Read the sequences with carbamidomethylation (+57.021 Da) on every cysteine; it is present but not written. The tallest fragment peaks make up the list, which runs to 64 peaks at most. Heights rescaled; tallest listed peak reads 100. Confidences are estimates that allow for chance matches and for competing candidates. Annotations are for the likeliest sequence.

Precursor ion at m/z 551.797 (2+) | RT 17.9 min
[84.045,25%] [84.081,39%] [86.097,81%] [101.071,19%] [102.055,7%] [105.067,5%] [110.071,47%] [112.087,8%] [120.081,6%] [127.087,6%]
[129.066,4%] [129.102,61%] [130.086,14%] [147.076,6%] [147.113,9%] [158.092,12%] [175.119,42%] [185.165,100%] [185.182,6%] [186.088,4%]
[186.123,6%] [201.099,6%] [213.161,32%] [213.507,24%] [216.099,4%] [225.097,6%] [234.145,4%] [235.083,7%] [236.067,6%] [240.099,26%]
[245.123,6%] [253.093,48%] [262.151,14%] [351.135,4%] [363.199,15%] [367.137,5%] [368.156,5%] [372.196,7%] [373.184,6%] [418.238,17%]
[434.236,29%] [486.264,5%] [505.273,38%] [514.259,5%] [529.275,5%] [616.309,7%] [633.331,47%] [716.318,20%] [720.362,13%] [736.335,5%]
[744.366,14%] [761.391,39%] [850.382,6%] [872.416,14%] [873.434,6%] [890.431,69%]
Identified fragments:
84.045,immonium E-H2O
86.097,immonium L/I
101.071,immonium Q
102.055,immonium E
112.087,immonium R-NH3
158.092,y1-NH3
175.119,y1
185.165,a2
213.161,b2
245.123,y2-NH3
262.151,y2
363.199,y3
372.196,y7-H2O(2+)
434.236,y4
505.273,y5
616.309,y6-NH3
633.331,y6
744.366,y7-NH3
761.391,y7
872.416,y8-H2O
890.431,y8
Assignment: LVEQQAATSR (99%)
Formula: C45H79N15O17
Explained intensity: 58%
Bonds covered: 8 of 9
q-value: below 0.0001
Protein: Mitochondrial proton/calcium exchanger protein (DPMN_163735, A0A9D4ETU7)
Protein positions: 586-595
Organism: Dreissena polymorpha
Observed mass: 1101.579 Da

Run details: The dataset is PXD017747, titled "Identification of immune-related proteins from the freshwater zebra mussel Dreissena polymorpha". This one is from Dreissena polymorpha. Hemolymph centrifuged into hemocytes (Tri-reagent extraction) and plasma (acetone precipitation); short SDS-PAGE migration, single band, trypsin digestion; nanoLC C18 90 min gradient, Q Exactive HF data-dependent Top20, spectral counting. Protease for the digest: trypsin. The instrument was Q Exactive HF.